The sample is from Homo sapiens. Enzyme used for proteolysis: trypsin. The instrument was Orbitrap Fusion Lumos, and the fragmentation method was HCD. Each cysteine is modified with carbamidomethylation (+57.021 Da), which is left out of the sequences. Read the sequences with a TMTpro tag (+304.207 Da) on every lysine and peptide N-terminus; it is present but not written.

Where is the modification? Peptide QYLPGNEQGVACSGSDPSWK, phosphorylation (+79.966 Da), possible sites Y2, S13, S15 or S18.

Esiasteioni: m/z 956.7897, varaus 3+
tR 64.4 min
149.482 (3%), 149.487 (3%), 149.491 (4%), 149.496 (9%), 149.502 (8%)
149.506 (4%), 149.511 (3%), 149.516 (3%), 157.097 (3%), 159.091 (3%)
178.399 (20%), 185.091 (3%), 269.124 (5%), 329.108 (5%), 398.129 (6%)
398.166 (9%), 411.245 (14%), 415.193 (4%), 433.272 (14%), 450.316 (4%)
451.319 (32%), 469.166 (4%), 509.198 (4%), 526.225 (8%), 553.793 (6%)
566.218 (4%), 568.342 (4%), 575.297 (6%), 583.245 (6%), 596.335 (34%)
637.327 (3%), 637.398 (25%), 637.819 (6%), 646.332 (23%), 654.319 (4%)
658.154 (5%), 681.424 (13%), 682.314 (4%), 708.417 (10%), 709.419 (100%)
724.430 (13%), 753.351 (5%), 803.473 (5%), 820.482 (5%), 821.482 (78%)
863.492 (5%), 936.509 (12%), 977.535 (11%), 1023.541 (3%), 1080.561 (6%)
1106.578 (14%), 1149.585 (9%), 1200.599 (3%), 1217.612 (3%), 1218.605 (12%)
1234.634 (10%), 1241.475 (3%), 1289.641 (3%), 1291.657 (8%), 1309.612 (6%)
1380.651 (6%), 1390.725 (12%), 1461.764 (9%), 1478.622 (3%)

Putting the modification on S13 matches y6 at 1023.541 and y7 at 1080.561; putting it on S15 does not. Fits S13, not S18: y4++ at 411.245, y3 at 724.430 and y4 at 821.482. The assignment to S13 agrees with b2 at 596.335, b3 at 709.419 and b7 at 1106.578, while the assignment to Y2 does not. The peptide is QYLPGNEQGVACS[Phospho]GSDPSWK, with the modification on S13.

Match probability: 98%
What each peak is:
| m/z | ion |
|---|---|
| 157.097 | int. GV |
| 159.091 | immonium W |
| 185.091 | int. PS |
| 269.124 | int. PGN |
| 398.166 | int. PGNE |
| 411.245 | y4++ |
| 433.272 | b1 |
| 451.319 | y1 |
| 526.225 | int. PGNEQ |
| 568.342 | a2 |
| 575.297 | y8-H3PO4++ |
| 583.245 | int. PGNEQG |
| 596.335 | b2 |
| 637.398 | y2 |
| 681.424 | a3 |
| 709.419 | b3 |
| 724.430 | y3 |
| 803.473 | y4-H2O |
| 821.482 | y4 |
| 863.492 | b5 |
| 936.509 | y5 |
| 977.535 | b6 |
| 1023.541 | y6 |
| 1080.561 | y7 |
| 1106.578 | b7 |
| 1149.585 | y8-H3PO4 |
| 1217.612 | b8-NH3 |
| 1234.634 | b8 |
| 1291.657 | b9 |
| 1309.612 | y9-H3PO4 |
| 1380.651 | y10-H3PO4 |
| 1390.725 | b10 |
| 1461.764 | b11 |
| 1478.622 | y10 |